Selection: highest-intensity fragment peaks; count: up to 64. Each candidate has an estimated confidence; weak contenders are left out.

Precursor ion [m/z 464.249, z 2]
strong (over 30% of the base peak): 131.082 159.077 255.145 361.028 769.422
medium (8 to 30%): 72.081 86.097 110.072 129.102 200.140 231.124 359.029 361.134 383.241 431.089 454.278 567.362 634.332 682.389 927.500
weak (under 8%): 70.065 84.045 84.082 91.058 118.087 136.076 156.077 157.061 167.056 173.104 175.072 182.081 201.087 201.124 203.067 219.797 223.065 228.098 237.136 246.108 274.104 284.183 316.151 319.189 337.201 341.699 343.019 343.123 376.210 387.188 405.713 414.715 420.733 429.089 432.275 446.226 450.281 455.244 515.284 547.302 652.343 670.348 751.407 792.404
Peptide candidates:
1. SASDIAKHV, high
Mods: none; Chemical formula: C39H66N12O14; Monoisotopic mass: 926.4821 Da; Explained intensity: 69%; Bonds covered: 8 of 8; Protein: Ubiquitin-like protein 3 (UBL3, O95164); Residues: 31-39; Protein's organism: Homo sapiens; Precursor neutral mass: 926.483 Da; Stretches of unproven order: none
Peak assignments:
118.087 y1
255.145 y2
383.241 y3
454.278 y4
567.362 y5
284.183 y5++
682.389 y6
341.699 y6++
769.422 y7
420.733 y8++
159.077 b2
246.108 b3
361.134 b4
405.713 b8++
237.136 y2-H2O
751.407 y7-H2O
376.210 y7-H2O++
228.098 b3-H2O
343.123 b4-H2O
792.404 b8-H2O
131.082 a2
455.244 precursor-H2O++
175.072 SD-CO internal
200.140 AK internal
203.067 SD internal
274.104 ASD internal
316.151 SDI internal
337.201 AKH internal
387.188 ASDI internal
450.281 IAKH internal
72.081 V immonium
84.082 K-NH3 immonium
86.097 L/I immonium
110.072 H immonium

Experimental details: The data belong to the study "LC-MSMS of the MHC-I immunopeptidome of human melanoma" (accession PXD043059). The biological material was derived from Homo sapiens. The study maps the MHC class I immunopeptidome of human melanoma to identify tumor antigens for immunotherapy. HLA class I-bound peptides were immunopurified and sequenced by LC-MS/MS, and the peptides were identified against sample-specific databases built from RNA-sequencing. The deposited runs come from several melanoma samples (cell lines or tumor tissues), each injected once or twice, with no treatment groups. Recorded for this sample: extract: MHC class I immunoprecipitated peptides. These peptides were analyzed without prior protease digestion. Instrument used: orbitrap.